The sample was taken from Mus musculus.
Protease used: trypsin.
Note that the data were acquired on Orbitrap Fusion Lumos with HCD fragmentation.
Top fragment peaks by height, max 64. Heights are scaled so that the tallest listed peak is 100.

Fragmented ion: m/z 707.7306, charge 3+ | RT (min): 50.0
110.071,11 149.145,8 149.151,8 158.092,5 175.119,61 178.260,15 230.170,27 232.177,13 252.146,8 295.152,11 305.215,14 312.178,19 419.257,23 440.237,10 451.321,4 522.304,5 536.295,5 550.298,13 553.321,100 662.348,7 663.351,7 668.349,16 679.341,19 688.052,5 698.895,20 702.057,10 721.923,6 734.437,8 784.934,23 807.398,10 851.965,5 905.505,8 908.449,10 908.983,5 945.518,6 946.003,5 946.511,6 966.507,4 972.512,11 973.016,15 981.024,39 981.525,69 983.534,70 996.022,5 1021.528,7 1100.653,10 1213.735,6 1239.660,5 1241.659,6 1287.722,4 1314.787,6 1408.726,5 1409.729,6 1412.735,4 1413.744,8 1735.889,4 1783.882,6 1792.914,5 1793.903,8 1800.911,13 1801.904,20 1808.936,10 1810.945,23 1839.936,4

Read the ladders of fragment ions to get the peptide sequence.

Precursor m/z 707.7306, charge 3+, neutral mass 2120.170 Da.

y fragments, read from the C-terminus, starting with one water and one proton (19.018):
y1 175.119: +156.101 = R
y2 312.178: +137.059 = H
y3 440.237: +128.059 = Q
y4 553.321: +113.084 = L/I
y5 668.349: +115.028 = D
y6 1100.653: +432.304 = K(+304.21)
y7 1213.735: +113.082 = L/I
y8 1314.787: +101.052 = T
Whole peptide (MH+) minus the last y ion: 806.39 = a gap, left open

b series, read from the N-terminus, starting from a proton (1.007):
b1 419.257: +418.250 = N with the terminal +304.21
b2 550.298: +131.041 = M
b3 679.341: +129.043 = E
b4 807.398: +128.057 = Q
b5 908.449: +101.051 = T
b6 1021.528: +113.079 = L/I

[TMTpro]-NMEQTIK[TMTpro]DLQHR is the matched peptide, and its calculated mass is 2120.166 Da. Note that the steps do not separate L from I.

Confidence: 0.99
Identified fragments: 175.12 = y1 | 312.18 = y2 | 440.24 = y3 | 553.32 = y4 | 668.35 = y5 | 1100.65 = y6 | 1213.74 = y7 | 1314.79 = y8 | 721.92 = y9²⁺ | 851.97 = y11²⁺ | 419.26 = b1 | 550.30 = b2 | 679.34 = b3 | 807.40 = b4 | 908.45 = b5 | 1021.53 = b6 | 784.93 = b8²⁺ | 905.51 = b10²⁺ | 158.09 = y1-NH3 | 295.15 = y2-NH3 | 536.30 = y4-NH3 | 522.30 = a2 | 702.06 = p-NH3³⁺ | 110.07 = imm H | 305.22 = cleaved tag